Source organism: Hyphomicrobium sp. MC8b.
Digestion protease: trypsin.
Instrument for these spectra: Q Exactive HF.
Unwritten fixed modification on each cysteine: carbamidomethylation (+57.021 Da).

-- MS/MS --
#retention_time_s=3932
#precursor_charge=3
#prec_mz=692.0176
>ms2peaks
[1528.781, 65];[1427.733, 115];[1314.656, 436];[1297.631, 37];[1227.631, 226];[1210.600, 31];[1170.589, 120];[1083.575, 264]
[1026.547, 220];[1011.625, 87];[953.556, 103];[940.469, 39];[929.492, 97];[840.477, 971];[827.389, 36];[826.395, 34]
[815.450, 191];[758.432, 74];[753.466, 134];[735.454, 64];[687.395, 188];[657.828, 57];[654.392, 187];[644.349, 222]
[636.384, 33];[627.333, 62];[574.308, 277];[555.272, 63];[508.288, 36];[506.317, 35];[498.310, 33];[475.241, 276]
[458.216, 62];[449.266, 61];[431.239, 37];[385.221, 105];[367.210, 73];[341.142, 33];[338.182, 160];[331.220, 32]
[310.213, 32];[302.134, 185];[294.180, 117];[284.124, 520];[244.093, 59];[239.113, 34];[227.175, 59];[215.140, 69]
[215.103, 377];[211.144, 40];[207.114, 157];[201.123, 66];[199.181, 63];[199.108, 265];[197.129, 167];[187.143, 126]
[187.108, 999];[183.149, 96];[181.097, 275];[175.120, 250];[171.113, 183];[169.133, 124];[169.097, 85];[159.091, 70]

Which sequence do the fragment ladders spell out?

The precursor at m/z 692.0176 with charge 3+ has a neutral mass of 2073.031 Da.

y series, reading in from the C-terminus, initial value water plus a proton (19.018):
y1 175.120: +156.102 = R
y2 338.182: +163.062 = Y
y3 475.241: +137.059 = H
y4 574.308: +99.067 = V
y5 687.395: +113.087 = L/I
y6 758.432: +71.037 = A
y7 815.450: +57.018 = G
y8 929.492: +114.042 = N
y9 1026.547: +97.055 = P
y10 1083.575: +57.028 = G
y11 1170.589: +87.014 = S
y13 1314.656: +144.067 = maybe G + S; order not shown
y14 1427.733: +113.077 = L/I
y15 1528.781: +101.048 = T
Subtract the last y ion from the whole peptide (MH+): 545.26 = a stretch that the mass alone does not identify

Starting from a proton (1.007), the b series reads from the N-terminus:
b2 215.103: +214.096 = maybe D + V; order not shown
b3 302.134: +87.031 = S

b 302.134 plus y 1528.781 differs from the neutral mass plus two protons by 244.13 = maybe F + P, or L/I + M; order not shown

The steps fix <gap 214.096>S<gap 244.13>TL<gap 144.067>SGPNGALVHYR, where a mass stands for residues that they leave open. Leu and Ile weigh the same, so both are written L.

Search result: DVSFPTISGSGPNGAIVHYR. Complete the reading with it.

214.096 Da is DV, whose residues add up to 214.095.
244.13 Da is FP, whose residues add up to 244.121.
144.067 Da is SG, whose residues add up to 144.053.
The peptide's calculated mass is 2073.028 Da.

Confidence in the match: high
Ions assigned: 171.113: internal PT-CO, 175.120: y1, 181.097: internal PT-H2O, 187.108: a2, 187.143: internal TI-CO, 197.129: internal TI-H2O, 199.108: internal PT, 201.123: internal IS, 215.103: b2, 215.140: internal TI, 284.124: b3-H2O, 302.134: b3, 338.182: y2, 458.216: y3-NH3, 475.241: y3, 574.308: y4, 657.828: y13++, 687.395: y5, 758.432: y6, 815.450: y7, 929.492: y8, 1026.547: y9, 1083.575: y10, 1170.589: y11, 1210.600: y12-NH3, 1227.631: y12, 1297.631: y13-NH3, 1314.656: y13, 1427.733: y14, 1528.781: y15